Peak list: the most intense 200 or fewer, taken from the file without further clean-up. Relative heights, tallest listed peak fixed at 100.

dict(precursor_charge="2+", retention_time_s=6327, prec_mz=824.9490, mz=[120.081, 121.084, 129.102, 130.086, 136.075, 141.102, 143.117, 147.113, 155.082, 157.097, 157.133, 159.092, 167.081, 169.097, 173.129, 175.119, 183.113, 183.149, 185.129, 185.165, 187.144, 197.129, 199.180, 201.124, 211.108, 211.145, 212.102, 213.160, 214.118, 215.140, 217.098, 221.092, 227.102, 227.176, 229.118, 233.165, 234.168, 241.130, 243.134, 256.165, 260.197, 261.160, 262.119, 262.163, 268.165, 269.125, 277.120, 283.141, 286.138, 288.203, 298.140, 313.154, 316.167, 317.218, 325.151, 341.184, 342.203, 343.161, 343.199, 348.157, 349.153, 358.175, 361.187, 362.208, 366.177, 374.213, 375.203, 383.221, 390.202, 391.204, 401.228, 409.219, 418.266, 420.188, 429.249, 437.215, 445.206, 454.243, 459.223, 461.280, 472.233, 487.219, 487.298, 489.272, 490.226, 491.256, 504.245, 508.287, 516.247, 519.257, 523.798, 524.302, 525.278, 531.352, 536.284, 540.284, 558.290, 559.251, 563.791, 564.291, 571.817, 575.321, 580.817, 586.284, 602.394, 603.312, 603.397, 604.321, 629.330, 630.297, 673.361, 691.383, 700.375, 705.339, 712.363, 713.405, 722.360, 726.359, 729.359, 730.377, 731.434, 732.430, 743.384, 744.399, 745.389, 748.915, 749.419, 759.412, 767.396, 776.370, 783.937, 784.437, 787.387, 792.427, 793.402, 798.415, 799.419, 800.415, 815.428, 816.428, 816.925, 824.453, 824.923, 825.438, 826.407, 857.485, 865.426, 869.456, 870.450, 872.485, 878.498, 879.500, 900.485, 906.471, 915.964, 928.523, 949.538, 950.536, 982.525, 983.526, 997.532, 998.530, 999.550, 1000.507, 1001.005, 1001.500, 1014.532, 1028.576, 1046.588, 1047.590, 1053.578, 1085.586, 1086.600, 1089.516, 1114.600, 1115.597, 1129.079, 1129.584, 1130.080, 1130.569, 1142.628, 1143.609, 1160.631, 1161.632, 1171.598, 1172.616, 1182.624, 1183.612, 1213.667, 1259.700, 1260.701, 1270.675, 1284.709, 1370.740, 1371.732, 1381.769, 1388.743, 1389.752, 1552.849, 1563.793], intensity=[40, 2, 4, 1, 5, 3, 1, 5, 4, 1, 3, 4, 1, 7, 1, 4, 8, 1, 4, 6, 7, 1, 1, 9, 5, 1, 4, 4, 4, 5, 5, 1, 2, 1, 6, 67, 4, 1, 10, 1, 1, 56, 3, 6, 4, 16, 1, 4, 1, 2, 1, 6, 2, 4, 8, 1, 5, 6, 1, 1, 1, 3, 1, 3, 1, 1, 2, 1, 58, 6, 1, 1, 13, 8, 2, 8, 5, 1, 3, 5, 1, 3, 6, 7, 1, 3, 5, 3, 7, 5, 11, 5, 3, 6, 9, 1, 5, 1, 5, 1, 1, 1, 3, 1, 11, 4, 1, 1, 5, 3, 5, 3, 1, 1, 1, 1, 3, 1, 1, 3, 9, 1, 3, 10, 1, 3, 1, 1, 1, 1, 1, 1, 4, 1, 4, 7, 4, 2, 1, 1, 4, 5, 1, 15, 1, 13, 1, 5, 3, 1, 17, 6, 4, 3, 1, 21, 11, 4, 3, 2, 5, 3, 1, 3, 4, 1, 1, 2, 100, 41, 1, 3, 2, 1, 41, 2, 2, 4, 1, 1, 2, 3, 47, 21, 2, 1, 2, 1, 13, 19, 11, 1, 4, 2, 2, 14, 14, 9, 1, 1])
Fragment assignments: 147.113 (y1 +K), 260.197 (y2 +L), 317.218 (y3 +G), 418.266 (y4 +T), 531.352 (y5 +I), 731.434 (y7 +EA), 878.498 (y8 +F), 949.538 (y9 +A), 1046.588 (y10 +P), 523.798 (y10++), 1160.631 (y11 +N), 580.817 (y11++), 1259.700 (y12 +V), 1388.743 (y13 +E), 261.160 (b2 +FL), 390.202 (b3 +E), 489.272 (b4 +V), 603.312 (b5 +N), 129.102 (y1-H2O), 130.086 (y1-NH3), 1028.576 (y10-H2O), 1142.628 (y11-H2O), 1143.609 (y11-NH3), 571.817 (y11-H2O++), 1370.740 (y13-H2O), 586.284 (b5-NH3), 233.165 (a2), 362.208 (a3), 575.321 (a5), 141.102 (internal PA-CO), 157.133 (internal AI-CO), 169.097 (internal PA), 185.129 (internal AI), 187.144 (internal IT-CO), 197.129 (internal IT-H2O), 201.124 (internal EV-CO), 211.108 (internal EV-H2O), 212.102 (internal NP), 214.118 (internal VN), 215.140 (internal IT), 229.118 (internal EV), 243.134 (internal LE), 277.120 (internal FE), 283.141 (internal NPA), 316.167 (internal PAF), 325.151 (internal EVN-H2O), 342.203 (internal LEV), 343.161 (internal EVN), 343.199 (internal AITG), 348.157 (internal AFE), 445.206 (internal PAFE), 516.247 (internal PAFEA), 629.330 (internal PAFEAI), 120.081 (immonium F), 121.084 (immonium F isotope), 234.168 (a2 isotope), 262.163 (b2 isotope), 391.204 (b3 isotope), 524.302 (y10++ isotope), 604.321 (b5 isotope), 732.430 (y7 isotope), 879.500 (y8 isotope), 950.536 (y9 isotope), 1047.590 (y10 isotope), 1161.632 (y11 isotope), 1260.701 (y12 isotope), 1371.732 (y13-H2O isotope), 1389.752 (y13 isotope)
Hits:
  FLEVNPAFEAITGLK [99%]
Calculated mass: 1647.8872 Da
Matched intensity: 61%
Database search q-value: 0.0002
Neutral mass: 1647.883 Da

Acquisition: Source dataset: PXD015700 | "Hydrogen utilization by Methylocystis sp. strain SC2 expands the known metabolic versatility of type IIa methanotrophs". Species sampled: Methylocystis hydrogenophila. Sample conditions: strain: SC2; material: cells. The proteins were cleaved with trypsin. For these measurements the instrument was Q Exactive.